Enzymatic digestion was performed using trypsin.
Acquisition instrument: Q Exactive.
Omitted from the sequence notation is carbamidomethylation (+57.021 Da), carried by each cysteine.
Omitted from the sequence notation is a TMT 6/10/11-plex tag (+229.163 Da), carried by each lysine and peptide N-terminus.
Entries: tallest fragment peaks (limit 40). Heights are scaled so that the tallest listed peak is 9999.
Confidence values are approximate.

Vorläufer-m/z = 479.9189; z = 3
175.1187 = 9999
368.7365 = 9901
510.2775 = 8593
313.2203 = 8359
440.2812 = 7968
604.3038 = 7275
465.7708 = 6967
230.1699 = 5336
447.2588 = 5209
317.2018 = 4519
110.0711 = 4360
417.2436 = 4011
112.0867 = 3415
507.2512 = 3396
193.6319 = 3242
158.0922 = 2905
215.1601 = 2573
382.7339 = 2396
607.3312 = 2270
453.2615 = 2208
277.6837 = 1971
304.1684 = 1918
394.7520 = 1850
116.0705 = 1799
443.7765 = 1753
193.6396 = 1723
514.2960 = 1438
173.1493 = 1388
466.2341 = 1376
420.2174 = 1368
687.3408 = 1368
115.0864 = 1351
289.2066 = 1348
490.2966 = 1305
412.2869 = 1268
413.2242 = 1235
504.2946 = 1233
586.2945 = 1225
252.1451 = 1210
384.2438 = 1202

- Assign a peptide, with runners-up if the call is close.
  RAPVT[Phospho]PSSASR
P(correct): 99%

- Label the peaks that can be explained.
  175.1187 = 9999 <y1>
368.7365 = 9901 <b5-H3PO4²⁺>
510.2775 = 8593 <?>
313.2203 = 8359 <?>
440.2812 = 7968 <b2-NH3>
604.3038 = 7275 <y6>
465.7708 = 6967 <?>
230.1699 = 5336 <intact tag>
447.2588 = 5209 <prec-H3PO4³⁺>
317.2018 = 4519 <?>
110.0711 = 4360 <?>
417.2436 = 4011 <?>
112.0867 = 3415 <imm(R-NH3)>
507.2512 = 3396 <y5>
193.6319 = 3242 <?>
158.0922 = 2905 <y1-NH3>
215.1601 = 2573 <?>
382.7339 = 2396 <?>
607.3312 = 2270 <?>
453.2615 = 2208 <?>
277.6837 = 1971 <b3²⁺>
304.1684 = 1918 <?>
394.7520 = 1850 <?>
116.0705 = 1799 <?>
443.7765 = 1753 <?>
193.6396 = 1723 <b1²⁺>
514.2960 = 1438 <?>
173.1493 = 1388 <?>
466.2341 = 1376 <?>
420.2174 = 1368 <y4>
687.3408 = 1368 <y7-H3PO4>
115.0864 = 1351 <?>
289.2066 = 1348 <?>
490.2966 = 1305 <?>
412.2869 = 1268 <?>
413.2242 = 1235 <?>
504.2946 = 1233 <b8-H3PO4²⁺>
586.2945 = 1225 <y6-H2O>
252.1451 = 1210 <?>
384.2438 = 1202 <?>